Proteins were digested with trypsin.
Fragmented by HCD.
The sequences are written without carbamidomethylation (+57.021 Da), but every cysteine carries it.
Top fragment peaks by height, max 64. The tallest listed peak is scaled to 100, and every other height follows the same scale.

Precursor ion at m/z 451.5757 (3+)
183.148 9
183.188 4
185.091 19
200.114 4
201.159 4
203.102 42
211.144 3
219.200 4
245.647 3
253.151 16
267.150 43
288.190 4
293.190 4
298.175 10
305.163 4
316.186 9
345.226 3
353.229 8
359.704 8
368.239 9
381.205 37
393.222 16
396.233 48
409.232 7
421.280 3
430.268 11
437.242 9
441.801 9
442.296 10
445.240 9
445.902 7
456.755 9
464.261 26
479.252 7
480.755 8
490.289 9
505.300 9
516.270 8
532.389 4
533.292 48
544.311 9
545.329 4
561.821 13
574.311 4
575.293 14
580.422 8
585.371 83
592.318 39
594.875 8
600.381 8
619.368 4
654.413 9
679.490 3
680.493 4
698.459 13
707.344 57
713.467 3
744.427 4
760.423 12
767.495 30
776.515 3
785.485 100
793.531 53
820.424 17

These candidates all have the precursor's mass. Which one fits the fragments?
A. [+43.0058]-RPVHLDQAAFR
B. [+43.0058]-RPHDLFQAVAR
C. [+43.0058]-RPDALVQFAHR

A - [+43.0058]-RPVHLDQAAFR.

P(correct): 99%
Explained peaks: y3 +AFR 393.222, y4 +A 464.261, y5 +Q 592.318, y6 +D 707.344, y7 +L 820.424, y8^2 +H 479.252, b1 +[+43.0058]-R 200.114, b3 +PV 396.233, b4 +H 533.292, b4^2 267.150, b6^2 +LD 381.205, b8^2 +QA 480.755, b9^2 +A 516.270, y2-NH3 305.163, y5-NH3 575.293, a3 368.239, a4 505.300, precursor-NH3^3 445.902